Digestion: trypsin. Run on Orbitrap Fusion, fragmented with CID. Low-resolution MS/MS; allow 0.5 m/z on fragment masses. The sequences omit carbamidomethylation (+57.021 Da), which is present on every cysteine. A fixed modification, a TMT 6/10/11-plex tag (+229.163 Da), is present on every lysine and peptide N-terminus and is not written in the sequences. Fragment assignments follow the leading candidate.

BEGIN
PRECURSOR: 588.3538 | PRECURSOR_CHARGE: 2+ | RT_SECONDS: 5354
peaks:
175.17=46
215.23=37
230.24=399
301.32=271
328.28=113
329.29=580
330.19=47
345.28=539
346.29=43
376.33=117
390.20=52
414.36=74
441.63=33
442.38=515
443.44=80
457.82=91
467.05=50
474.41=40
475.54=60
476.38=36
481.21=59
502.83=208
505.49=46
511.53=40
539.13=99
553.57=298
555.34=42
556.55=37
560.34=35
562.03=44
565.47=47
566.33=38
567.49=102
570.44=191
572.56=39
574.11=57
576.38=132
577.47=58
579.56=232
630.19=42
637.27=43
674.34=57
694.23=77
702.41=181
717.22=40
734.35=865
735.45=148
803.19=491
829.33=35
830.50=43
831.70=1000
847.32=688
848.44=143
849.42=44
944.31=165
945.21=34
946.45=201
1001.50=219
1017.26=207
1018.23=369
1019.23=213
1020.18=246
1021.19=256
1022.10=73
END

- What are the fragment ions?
  m/z 175.17: y1
m/z 215.23: y2-NH3
m/z 301.32: a1
m/z 328.28: y3-NH3
m/z 329.29: b1
m/z 345.28: y3
m/z 414.36: a2
m/z 442.38: b2
m/z 443.44: b2 M+1
m/z 474.41: y4
m/z 511.53: a3
m/z 539.13: b3
m/z 579.56: p-H2O++
m/z 637.27: y5
m/z 702.41: b4
m/z 734.35: y6
m/z 735.45: y6 M+1
m/z 829.33: y7-H2O
m/z 830.50: y7-NH3
m/z 831.70: b5
m/z 847.32: y7
m/z 848.44: y7 M+1
m/z 944.31: b6
m/z 945.21: b6 M+1
m/z 1001.50: b7

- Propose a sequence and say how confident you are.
  VLPYELGR
Reliability: high
Close rivals: none found

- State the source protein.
  CCR4-NOT transcription complex subunit 6-like (CNOT6L, Q96LI5), residues 116 to 123.

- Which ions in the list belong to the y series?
  y1, y3, y4, y5, y6 and y7.